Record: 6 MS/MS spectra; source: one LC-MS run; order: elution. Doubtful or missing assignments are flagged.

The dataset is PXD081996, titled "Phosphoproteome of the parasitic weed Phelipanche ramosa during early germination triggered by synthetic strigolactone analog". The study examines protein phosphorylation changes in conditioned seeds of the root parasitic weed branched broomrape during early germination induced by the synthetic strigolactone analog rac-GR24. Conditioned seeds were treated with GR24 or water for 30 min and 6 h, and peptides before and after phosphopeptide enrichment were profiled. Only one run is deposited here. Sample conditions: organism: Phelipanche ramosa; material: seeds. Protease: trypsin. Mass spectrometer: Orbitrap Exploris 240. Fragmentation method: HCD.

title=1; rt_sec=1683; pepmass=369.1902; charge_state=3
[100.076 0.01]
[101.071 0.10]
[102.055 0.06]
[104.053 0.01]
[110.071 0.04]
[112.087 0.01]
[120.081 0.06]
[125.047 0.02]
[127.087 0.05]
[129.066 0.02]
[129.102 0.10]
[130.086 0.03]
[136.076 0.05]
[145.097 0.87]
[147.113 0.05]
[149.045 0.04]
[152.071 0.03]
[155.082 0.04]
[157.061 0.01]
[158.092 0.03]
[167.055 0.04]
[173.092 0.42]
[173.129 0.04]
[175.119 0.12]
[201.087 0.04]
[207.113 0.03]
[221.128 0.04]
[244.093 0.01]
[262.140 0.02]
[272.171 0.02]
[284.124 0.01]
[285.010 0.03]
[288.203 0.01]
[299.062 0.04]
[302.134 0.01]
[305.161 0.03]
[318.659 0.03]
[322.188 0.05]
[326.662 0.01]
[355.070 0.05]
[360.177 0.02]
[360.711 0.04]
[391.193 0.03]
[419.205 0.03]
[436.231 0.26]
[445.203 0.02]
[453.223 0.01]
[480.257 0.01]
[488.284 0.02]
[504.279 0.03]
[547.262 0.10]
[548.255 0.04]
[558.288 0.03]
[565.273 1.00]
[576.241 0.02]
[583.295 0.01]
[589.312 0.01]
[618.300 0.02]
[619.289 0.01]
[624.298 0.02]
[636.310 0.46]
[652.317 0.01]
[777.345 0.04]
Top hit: YFRANFER as its M+3 isotope (0.80); or YFRANEFR as its M+3 isotope (0.10)
The order of two neighbouring residues is in doubt.
Precursor neutral mass: 1104.549 Da (M+3 peak)
Ion assignments for the leading candidate: y(1) at 175.119, y(4) at 565.273, y(5) at 636.310, y(5)²⁺ at 318.659, b(5) at 652.317, b(5)²⁺ at 326.662, y(1)-NH3 at 158.092, y(4)-H2O at 547.262, y(5)-H2O at 618.300, y(5)-NH3 at 619.289, b(6)-H2O²⁺ at 391.193, Imm-E at 102.055, Imm-R-NH3 at 112.087, Imm-F at 120.081, Imm-Y at 136.076

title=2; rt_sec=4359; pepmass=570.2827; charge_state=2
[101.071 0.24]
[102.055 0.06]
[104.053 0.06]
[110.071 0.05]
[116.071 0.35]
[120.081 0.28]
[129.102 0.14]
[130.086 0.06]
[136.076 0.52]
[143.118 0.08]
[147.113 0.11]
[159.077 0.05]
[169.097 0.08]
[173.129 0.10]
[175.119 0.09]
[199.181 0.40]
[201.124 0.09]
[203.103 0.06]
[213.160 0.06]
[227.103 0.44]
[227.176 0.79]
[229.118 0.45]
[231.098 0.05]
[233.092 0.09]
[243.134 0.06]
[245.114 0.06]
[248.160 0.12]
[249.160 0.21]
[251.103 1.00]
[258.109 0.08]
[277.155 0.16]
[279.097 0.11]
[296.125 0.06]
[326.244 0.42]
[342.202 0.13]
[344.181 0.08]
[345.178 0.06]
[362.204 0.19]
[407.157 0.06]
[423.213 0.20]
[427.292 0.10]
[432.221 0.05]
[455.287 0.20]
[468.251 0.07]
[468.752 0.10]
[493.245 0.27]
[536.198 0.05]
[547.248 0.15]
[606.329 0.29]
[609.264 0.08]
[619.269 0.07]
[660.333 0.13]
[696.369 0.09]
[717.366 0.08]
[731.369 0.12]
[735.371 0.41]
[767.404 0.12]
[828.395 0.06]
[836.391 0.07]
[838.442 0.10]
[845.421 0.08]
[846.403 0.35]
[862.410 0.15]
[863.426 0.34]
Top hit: YLMAIGGNDGK as its M+1 isotope (0.85)
Precursor neutral mass: 1138.551 Da (M+1 peak)
Ion assignments: y(1) at 147.113, y(6) at 547.248, y(7) at 660.333, y(8) at 731.369, y(9) at 862.410, b(2) at 277.155, y(1)-H2O at 129.102, y(1)-NH3 at 130.086, a(2) at 249.160, Imm-M at 104.053, Imm-Y at 136.076

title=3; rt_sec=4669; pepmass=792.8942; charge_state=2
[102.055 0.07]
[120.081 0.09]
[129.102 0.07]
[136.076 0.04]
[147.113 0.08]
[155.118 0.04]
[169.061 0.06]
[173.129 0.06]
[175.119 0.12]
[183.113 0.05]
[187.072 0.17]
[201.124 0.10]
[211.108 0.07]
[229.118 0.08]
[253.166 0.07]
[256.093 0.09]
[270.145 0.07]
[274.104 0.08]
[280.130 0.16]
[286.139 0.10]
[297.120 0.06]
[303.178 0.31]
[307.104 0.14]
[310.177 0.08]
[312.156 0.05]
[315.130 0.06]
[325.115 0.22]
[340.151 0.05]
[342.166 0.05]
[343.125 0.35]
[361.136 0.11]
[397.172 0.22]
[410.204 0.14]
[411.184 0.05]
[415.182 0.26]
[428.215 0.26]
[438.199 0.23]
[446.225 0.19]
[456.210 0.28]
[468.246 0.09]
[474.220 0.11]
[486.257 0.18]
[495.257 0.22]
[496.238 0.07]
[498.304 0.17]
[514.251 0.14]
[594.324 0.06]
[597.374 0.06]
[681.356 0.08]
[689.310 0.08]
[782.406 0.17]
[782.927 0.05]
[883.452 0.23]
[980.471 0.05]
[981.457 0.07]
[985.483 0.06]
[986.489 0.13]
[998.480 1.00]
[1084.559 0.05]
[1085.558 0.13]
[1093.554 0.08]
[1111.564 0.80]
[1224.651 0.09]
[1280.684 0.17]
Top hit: EGSSIIN(deam)TTSVNAYK (0.99)
Precursor neutral mass: 1583.774 Da
Ion assignments: y(1) at 147.113, y(2) at 310.177, y(4) at 495.257, y(5) at 594.324, y(6) at 681.356, y(7) at 782.406, y(8) at 883.452, y(9) at 998.480, y(10) at 1111.564, y(11) at 1224.651, b(2) at 187.072, b(3) at 274.104, b(4) at 361.136, b(5) at 474.220, y(1)-H2O at 129.102, y(9)-H2O at 980.471, y(9)-NH3 at 981.457, y(10)-H2O at 1093.554, b(2)-H2O at 169.061, b(3)-H2O at 256.093, b(4)-H2O at 343.125, b(5)-H2O at 456.210, a(1) at 102.055, a(5) at 446.225, internal SI-CO at 173.129, internal SI-H2O at 183.113, internal SI at 201.124, internal IN(deam) at 229.118, Imm-Y at 136.076

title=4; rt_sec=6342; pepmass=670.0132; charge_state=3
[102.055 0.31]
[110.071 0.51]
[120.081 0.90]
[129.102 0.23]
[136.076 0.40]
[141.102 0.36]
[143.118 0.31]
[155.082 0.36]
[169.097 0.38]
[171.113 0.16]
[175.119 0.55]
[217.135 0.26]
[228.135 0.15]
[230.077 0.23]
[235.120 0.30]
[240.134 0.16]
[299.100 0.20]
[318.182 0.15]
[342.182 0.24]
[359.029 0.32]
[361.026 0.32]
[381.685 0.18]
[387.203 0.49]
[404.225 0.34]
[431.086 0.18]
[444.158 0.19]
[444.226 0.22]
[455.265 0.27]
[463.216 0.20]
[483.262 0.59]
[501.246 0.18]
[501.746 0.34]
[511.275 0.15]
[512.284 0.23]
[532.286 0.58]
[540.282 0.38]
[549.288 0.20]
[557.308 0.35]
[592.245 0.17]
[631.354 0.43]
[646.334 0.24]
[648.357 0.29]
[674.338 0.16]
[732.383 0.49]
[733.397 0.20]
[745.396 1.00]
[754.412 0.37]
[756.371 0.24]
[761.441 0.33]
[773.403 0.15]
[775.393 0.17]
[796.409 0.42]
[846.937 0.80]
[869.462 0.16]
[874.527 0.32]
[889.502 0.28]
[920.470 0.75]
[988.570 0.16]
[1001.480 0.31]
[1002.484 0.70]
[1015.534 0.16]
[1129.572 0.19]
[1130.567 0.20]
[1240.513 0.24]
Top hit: APFTQGLGLENINVQTQR, carrying a sodium ion in place of a proton (+21.982 Da) at an undetermined site (0.90)
Precursor neutral mass: 2007.018 Da
Ion assignments: y(1) at 175.119, y(3) at 404.225, y(4) at 532.286, y(5) at 631.354, y(6) at 745.396, y(13)²⁺ at 732.383, y(14)²⁺ at 796.409, y(15)²⁺ at 846.937, y(16)²⁺ at 920.470, y(17)³⁺ at 646.334, b(2) at 169.097, y(3)-NH3 at 387.203, a(2) at 141.102, internal GLG at 228.135, internal INVQ at 455.265, Imm-F at 120.081

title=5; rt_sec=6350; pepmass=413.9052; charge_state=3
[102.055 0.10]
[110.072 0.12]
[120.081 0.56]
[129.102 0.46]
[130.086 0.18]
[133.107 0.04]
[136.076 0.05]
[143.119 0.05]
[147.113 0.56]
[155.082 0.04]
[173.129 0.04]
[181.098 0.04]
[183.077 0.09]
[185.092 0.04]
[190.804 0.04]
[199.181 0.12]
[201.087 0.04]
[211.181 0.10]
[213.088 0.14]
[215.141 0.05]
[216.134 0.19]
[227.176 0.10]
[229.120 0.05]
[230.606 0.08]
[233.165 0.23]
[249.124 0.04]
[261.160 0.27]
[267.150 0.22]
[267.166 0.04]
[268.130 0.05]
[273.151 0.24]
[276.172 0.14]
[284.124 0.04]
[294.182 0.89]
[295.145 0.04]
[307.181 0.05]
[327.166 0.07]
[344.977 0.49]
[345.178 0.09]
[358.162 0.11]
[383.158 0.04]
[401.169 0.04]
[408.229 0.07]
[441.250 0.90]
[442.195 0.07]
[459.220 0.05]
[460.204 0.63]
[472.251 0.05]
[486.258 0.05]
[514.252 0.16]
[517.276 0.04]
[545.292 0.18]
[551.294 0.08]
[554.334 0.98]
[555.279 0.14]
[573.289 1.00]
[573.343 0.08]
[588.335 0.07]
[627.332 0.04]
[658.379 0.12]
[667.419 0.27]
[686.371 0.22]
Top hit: unknown
Precursor neutral mass: 1238.694 Da

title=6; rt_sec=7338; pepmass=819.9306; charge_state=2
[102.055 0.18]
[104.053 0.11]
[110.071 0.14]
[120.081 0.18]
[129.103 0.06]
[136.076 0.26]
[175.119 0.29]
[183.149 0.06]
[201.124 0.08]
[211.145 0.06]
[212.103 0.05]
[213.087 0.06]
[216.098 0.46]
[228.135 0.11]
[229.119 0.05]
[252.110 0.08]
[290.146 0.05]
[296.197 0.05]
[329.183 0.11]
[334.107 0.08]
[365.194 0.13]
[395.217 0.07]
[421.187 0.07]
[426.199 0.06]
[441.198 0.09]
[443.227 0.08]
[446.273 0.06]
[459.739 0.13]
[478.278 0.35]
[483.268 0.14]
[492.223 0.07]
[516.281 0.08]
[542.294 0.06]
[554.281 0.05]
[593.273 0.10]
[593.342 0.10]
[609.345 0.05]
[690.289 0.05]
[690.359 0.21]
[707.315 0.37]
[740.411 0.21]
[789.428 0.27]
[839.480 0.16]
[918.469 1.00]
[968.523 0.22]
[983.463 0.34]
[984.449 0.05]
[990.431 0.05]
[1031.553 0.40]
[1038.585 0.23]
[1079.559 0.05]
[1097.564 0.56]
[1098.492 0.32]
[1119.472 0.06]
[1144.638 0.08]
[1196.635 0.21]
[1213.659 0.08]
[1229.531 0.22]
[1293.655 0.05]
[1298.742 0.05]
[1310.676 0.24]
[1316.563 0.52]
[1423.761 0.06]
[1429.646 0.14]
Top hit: unassigned
Precursor neutral mass: 1637.847 Da